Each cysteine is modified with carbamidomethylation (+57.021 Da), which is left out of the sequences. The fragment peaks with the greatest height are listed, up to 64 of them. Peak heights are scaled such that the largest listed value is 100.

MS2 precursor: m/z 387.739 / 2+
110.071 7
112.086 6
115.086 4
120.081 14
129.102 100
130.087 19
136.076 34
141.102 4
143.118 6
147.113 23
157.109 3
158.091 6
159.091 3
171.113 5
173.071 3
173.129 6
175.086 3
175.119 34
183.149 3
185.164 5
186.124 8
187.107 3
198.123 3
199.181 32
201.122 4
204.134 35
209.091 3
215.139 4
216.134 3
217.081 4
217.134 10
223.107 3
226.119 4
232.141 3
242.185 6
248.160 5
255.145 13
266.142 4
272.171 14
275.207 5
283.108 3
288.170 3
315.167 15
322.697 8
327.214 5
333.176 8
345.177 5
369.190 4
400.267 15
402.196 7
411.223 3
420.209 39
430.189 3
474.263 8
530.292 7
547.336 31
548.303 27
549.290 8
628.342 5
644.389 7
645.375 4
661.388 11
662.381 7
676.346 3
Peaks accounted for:
| m/z | ion |
|---|---|
| 147.113 | y1 +K |
| 204.134 | y2 +G |
| 333.176 | y3 +E |
| 420.209 | y4 +S |
| 548.303 | y5 +K |
| 661.388 | y6 +L |
| 129.102 | y1-18 |
| 130.087 | y1-17 |
| 186.124 | y2-18 |
| 187.107 | y2-17 |
| 315.167 | y3-18 |
| 402.196 | y4-18 |
| 530.292 | y5-18 |
| 266.142 | y5-17^2 |
| 199.181 | a2 |
| 345.177 | int. KSE |
Sequence: LLKSEGK
Certainty: 99%
Elemental formula: C34H63N9O11
Calculated mass: 773.4647 Da
Matched intensity: 50%
Bond coverage: 6 of 6
Observed mass: 773.463 Da
Stretches of unproven order: none

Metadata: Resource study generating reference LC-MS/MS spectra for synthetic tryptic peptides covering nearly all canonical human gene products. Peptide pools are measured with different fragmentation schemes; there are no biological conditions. Experimental condition: run type: standard. MS/MS fragmentation: HCD. The peptides are synthetic standards.